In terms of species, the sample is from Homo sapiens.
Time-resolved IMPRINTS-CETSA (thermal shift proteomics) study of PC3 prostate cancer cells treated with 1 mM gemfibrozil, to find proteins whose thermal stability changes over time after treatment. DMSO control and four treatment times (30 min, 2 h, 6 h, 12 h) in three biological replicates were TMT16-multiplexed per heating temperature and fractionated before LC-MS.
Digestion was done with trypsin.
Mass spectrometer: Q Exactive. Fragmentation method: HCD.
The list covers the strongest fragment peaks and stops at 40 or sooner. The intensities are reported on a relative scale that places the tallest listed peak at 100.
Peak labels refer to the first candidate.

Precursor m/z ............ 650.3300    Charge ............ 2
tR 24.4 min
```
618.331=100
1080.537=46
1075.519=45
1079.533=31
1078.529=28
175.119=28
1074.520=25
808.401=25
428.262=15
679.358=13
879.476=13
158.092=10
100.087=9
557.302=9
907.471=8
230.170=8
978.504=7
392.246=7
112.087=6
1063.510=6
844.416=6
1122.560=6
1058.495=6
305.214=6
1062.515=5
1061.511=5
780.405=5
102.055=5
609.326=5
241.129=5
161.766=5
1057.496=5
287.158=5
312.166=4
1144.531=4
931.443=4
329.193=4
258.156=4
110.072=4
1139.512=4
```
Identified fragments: [(175.119, "y1"), (392.246, "b1"), (679.358, "b4"), (808.401, "b5"), (907.471, "b6"), (978.504, "b7"), (158.092, "y1-NH3"), (258.156, "y2-CH4SO"), (329.193, "y3-CH4SO"), (428.262, "y4-CH4SO"), (557.302, "y5-CH4SO"), (844.416, "y8-CH4SO"), (780.405, "a5"), (879.476, "a6"), (618.331, "parent-CH4SO²⁺"), (102.055, "immonium E"), (112.087, "immonium R-NH3"), (305.214, "whole tag")]
Best candidate: [TMTpro]-STGEEVAM[Oxidation]R (0.99)
Modifications: a TMTpro tag on the N-terminus and oxidation on M8
Precursor mass error: -0.5 ppm
Explained intensity: 50%
Cleavages seen: 6 of 8
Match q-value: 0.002
Precursor neutral mass: 1298.645 Da
Peptide ends: one end was not made by the enzyme
Order not fixed by the main ion series: T2-E4